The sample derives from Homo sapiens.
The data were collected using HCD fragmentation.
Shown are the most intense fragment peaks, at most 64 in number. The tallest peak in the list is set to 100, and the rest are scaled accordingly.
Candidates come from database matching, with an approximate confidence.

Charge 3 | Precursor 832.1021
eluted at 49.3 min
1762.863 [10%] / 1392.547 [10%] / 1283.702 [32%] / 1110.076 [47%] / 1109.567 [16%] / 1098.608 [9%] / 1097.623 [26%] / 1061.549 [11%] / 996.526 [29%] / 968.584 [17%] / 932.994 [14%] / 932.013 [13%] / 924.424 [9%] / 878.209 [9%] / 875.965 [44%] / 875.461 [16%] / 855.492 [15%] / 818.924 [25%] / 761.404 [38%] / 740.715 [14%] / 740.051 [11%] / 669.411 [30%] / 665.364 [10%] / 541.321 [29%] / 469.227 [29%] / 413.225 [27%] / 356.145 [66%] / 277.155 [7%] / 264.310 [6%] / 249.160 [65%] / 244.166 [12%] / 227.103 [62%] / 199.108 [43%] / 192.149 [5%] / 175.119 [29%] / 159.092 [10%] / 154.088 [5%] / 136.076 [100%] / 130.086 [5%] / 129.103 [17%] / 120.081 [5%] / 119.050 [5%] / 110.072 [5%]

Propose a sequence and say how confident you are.
LYPEEILDTHWELWKKTHR
Match confidence: 0.99
Could also be: none close

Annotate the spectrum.
mz,ion
175.119,y1
413.225,y3
541.321,y4
669.411,y5
855.492,y6
968.584,y7
1097.623,y8
1283.702,y9
761.404,y11 2+
818.924,y12 2+
875.461,y13 2+
932.013,y14 2+
996.526,y15 2+
1109.567,y17 2+
740.051,y17 3+
277.155,b2
249.160,a2
199.108,PE-CO internal
227.103,PE internal
356.145,PEE internal
469.227,PEEI internal
110.072,immonium H
136.076,immonium Y
159.092,immonium W